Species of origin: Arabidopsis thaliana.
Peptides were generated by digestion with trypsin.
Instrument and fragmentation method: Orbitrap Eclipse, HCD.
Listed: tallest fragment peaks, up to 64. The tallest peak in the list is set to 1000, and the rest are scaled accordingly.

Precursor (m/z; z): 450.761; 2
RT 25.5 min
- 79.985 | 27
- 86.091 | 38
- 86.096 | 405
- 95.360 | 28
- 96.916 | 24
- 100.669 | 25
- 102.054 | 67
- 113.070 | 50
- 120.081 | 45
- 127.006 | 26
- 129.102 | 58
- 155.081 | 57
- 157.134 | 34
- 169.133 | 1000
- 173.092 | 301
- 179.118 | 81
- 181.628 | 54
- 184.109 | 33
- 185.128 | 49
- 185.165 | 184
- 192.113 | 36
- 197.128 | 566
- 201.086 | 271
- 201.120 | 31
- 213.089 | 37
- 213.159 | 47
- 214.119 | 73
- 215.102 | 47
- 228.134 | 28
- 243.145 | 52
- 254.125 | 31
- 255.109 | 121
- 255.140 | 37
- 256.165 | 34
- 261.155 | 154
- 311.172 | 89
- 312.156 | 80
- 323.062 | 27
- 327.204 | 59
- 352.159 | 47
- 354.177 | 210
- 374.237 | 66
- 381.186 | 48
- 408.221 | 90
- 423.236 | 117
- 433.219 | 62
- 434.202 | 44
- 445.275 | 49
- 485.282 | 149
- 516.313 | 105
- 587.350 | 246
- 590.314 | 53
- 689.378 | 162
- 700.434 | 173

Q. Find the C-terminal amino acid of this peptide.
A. Lysine, symbol K.

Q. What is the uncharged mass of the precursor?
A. 899.507 Da, the result of (m/z minus 1.00728) times 2.

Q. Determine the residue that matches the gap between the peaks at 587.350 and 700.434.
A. Measured gap 113.084 versus residue mass 113.084: a match to leucine or isoleucine (L/I).

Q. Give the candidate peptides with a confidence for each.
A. AEIAAALNK
Chance of being right: 99%
Other possibilities: -

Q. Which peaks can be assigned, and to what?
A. 86.096 (L/I immonium) | 173.092 (a2) | 201.086 (b2) | 587.350 (y6) | 700.434 (y7) | 261.155 (y2) | 516.313 (y5) | 214.119 (internal AAA) | 102.054 (E immonium) | 374.237 (y3) | 327.204 (internal IAAA) | 129.102 (y1-H2O) | 243.145 (y2-H2O) | 445.275 (y4) | 256.165 (internal IAA)

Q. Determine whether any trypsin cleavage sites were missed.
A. Missed cleavages: none.

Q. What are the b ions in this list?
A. b2.

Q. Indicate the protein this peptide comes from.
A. AT4g32260/F10M6_100 (PDE334, Q42139), residues 151 to 159 (not unique: other genes encoding it, 1).